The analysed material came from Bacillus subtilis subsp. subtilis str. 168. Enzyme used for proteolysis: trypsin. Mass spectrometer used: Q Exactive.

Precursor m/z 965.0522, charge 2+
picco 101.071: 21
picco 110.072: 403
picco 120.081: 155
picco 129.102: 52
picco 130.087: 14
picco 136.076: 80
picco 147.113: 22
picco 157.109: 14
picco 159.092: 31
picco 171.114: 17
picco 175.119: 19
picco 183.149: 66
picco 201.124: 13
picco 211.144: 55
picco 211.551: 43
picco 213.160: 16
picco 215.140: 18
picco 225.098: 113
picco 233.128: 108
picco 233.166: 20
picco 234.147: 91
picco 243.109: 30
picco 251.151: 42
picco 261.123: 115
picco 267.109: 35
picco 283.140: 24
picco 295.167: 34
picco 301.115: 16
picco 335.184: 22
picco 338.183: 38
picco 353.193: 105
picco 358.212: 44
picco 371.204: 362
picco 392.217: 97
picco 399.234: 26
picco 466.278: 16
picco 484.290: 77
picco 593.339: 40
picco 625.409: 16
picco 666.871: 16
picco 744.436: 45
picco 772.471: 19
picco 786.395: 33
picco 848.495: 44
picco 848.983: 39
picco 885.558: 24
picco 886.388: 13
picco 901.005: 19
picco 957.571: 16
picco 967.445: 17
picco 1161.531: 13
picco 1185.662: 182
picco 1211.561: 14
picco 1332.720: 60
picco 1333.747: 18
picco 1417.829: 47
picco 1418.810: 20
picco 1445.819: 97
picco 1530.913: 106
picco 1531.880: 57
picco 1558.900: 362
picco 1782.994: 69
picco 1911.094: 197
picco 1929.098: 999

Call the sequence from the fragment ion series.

Precursor record: m/z 965.0522 | charge 2+ | neutral mass 1928.090 Da.

y ions, from the C-terminus, starting at water plus a proton (19.018):
y1 147.113: +128.095 = K
y2 234.147: +87.034 = S
y3 371.204: +137.057 = H
y4 484.290: +113.086 = L/I
y6 744.436: +260.146 = a gap that may be F + L/I (this step gives no order)
Final y -> MH+: 1184.66 = an unassigned stretch

The b ions, taken from the N-terminus, build up from a proton (1.007):
b? 399.234: +398.227 = an unassigned stretch
b? 625.409: +226.175 = perhaps L/I + L/I
b? 772.471: +147.062 = F
b? 885.558: +113.087 = L/I
b? 1185.662: +300.104 = a gap that may be H + Y, or N + W (this step gives no order)
b? 1332.720: +147.058 = F
b? 1445.819: +113.099 = L/I
b? 1558.900: +113.081 = L/I
b? 1782.994: +224.094 = a gap that may be H + S (this step gives no order)
Difference between MH+ less water and the last b ion: 128.09 = K

These steps get as far as <gap 398.227><gap 226.175>FL<gap 300.104>FLLHSK, leaving the gaps open. Leu and Ile weigh the same, so both are written L.

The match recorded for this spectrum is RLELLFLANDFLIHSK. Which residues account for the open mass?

Gap 398.227 -> RLE (398.228)
Gap 226.175 -> LL (226.168)
Gap 300.104 -> AND (300.107)
Its calculated mass is 1928.088 Da, and the precursor gives 1928.090.

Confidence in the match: secure, 99%
Ion assignments: 110.072 (H immonium); 120.081 (F immonium); 129.102 (y1-H2O); 130.087 (y1-NH3); 147.113 (y1); 225.098 (int(HS)); 234.147 (y2); 251.151 (int(IH)); 301.115 (int(AND)); 338.183 (int(IHS)); 353.193 (y3-H2O); 371.204 (y3); 399.234 (b3); 466.278 (y4-H2O); 484.290 (y4); 593.339 (b10(2+)); 625.409 (b5); 666.871 (b11(2+)); 744.436 (y6); 772.471 (b6); 848.495 (b14(2+)); 885.558 (b7); 1185.662 (b10); 1332.720 (b11); 1417.829 (a12); 1445.819 (b12); 1530.913 (a13); 1558.900 (b13); 1782.994 (b15); 1929.098 (precursor)